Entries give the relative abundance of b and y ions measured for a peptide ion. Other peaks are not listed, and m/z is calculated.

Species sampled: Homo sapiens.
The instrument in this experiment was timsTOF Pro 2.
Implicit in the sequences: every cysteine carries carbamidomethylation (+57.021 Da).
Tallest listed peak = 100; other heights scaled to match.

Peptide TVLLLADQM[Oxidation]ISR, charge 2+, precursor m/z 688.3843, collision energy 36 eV
314.207; 75 <b3>
427.292; 88 <b4>
765.356; 38 <y6>
836.393; 100 <y7>
949.477; 51 <y8>
1001.534; 48 <b9>
1062.561; 74 <y9>
1175.645; 22 <y10>

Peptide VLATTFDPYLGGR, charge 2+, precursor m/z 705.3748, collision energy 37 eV
284.197; 54 <b3>
289.162; 67 <y3>
385.245; 44 <b4>
402.246; 12 <y4>
486.292; 34 <b5>
633.361; 29 <b6>
662.362; 100 <y6>
748.388; 75 <b7>
777.389; 49 <y7>
845.440; 36 <b8>
924.457; 48 <y8>
1025.505; 57 <y9>
1121.588; 19 <b10>
1126.553; 33 <y10>
1197.590; 37 <y11>

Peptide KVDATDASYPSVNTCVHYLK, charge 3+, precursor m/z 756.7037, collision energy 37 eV
560.319; 80 <y4>
567.292; 100 <y9 2+>
659.335; 69 <y11 2+>
701.346; 89 <b7>
740.866; 51 <y12 2+>
788.378; 46 <b8>
819.418; 84 <y6>
877.414; 70 <y15 2+>
923.425; 58 <b17 2+>
951.442; 62 <b9>
1034.509; 49 <y8>
1317.662; 25 <y11>

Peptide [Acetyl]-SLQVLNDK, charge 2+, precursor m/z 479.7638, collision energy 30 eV
243.134; 30 <b2>
262.140; 65 <y2>
371.193; 56 <b3>
376.183; 44 <y3>
470.261; 43 <b4>
489.267; 98 <y4>
583.345; 24 <b5>
588.335; 100 <y5>
716.394; 61 <y6>
829.478; 40 <y7>

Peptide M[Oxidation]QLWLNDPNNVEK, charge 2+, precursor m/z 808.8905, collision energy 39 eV
276.101; 29 <b2>
276.155; 34 <y2>
389.185; 73 <b3>
575.265; 32 <b4>
603.310; 31 <y5>
688.349; 31 <b5>
700.362; 100 <y6>
802.392; 32 <b6>
815.389; 22 <y7>
917.419; 37 <b7>
929.432; 23 <y8>
1042.516; 39 <y9>
1128.514; 21 <b9>
1228.596; 17 <y10>

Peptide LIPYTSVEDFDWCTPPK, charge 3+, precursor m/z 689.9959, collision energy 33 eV
227.175; 61 <b2>
244.166; 35 <y2>
341.218; 100 <y3>
442.266; 60 <y4>
525.739; 50 <y8 2+>
588.339; 43 <b5>
602.297; 35 <y5>
675.371; 42 <b6>
697.308; 62 <y11 2+>
774.440; 55 <b7>
788.376; 44 <y6>
903.403; 81 <y7>
921.406; 43 <y15 2+>
1018.509; 29 <b9>
1165.498; 55 <y9>
1165.578; 37 <b10>
1294.541; 18 <y10>
1393.609; 20 <y11>

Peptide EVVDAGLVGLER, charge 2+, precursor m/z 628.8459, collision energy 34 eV
229.118; 44 <b2>
304.162; 33 <y2>
328.187; 42 <b3>
417.246; 40 <y3>
443.214; 44 <b4>
474.267; 51 <y4>
571.272; 40 <b6>
573.336; 17 <y5>
686.420; 27 <y6>
743.441; 100 <y7>
783.425; 49 <b8>
814.478; 37 <y8>
929.505; 49 <y9>
1028.573; 27 <y10>

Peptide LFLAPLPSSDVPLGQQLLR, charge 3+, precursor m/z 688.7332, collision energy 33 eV
261.160; 74 <b2>
288.203; 82 <y2>
374.244; 34 <b3>
445.281; 23 <b4>
462.785; 65 <y8 2+>
529.346; 48 <y4>
542.334; 33 <b5>
655.418; 65 <b6>
657.404; 73 <y5>
705.391; 64 <y13 2+>
714.426; 41 <y6>
810.459; 66 <y15 2+>
827.510; 49 <y7>
839.503; 57 <b8>
845.978; 45 <y16 2+>
924.562; 100 <y8>
926.535; 5 <b9>
1041.562; 52 <b10>
1140.630; 62 <b11>
1225.690; 31 <y11>
1409.775; 35 <y13>

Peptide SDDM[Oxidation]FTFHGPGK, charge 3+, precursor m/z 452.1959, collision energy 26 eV
318.093; 80 <b3>
358.208; 52 <y4>
372.195; 56 <y7 2+>
445.730; 73 <y8 2+>
465.129; 77 <b4>
495.267; 62 <y5>
519.247; 59 <y9 2+>
527.700; 66 <b9 2+>
576.761; 100 <y10 2+>
634.274; 63 <y11 2+>
642.336; 64 <y6>
743.383; 44 <y7>
890.452; 40 <y8>

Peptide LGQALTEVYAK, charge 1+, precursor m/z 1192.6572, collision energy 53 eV
370.208; 100 <b4>
381.213; 90 <y3>
480.282; 54 <y4>
713.383; 39 <b7>
812.451; 52 <b8>
823.456; 36 <y7>
975.515; 47 <b9>
1022.552; 77 <y9>
1046.552; 70 <b10>

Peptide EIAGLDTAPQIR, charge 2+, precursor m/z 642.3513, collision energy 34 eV
243.134; 38 <b2>
314.171; 33 <b3>
371.193; 47 <b4>
416.262; 25 <y3>
484.277; 30 <b5>
513.314; 73 <y4>
584.352; 51 <y5>
685.399; 80 <y6>
700.351; 9 <b7>
771.388; 15 <b8>
800.426; 100 <y7>
913.510; 28 <y8>
970.532; 38 <y9>
1041.569; 45 <y10>
1109.584; 24 <b11>

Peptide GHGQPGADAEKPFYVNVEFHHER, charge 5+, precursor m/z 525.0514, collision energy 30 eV
252.109; 56 <b3>
267.625; 68 <b6 2+>
304.162; 51 <y2>
363.178; 58 <y5 2+>
380.168; 77 <b4>
427.699; 56 <y6 2+>
441.220; 70 <y3>
477.220; 78 <b5>
534.242; 28 <b6>
534.255; 51 <y8 2+>
578.279; 39 <y4>
583.789; 53 <y9 2+>
605.279; 49 <b7>
646.805; 40 <b13 2+>
665.320; 46 <y10 2+>
720.306; 53 <b8>
725.348; 45 <y5>
738.855; 60 <y11 2+>
787.381; 21 <y12 2+>
854.390; 100 <y6>
920.386; 49 <b10>
953.459; 42 <y7>
1067.502; 22 <y8>
1329.633; 20 <y10>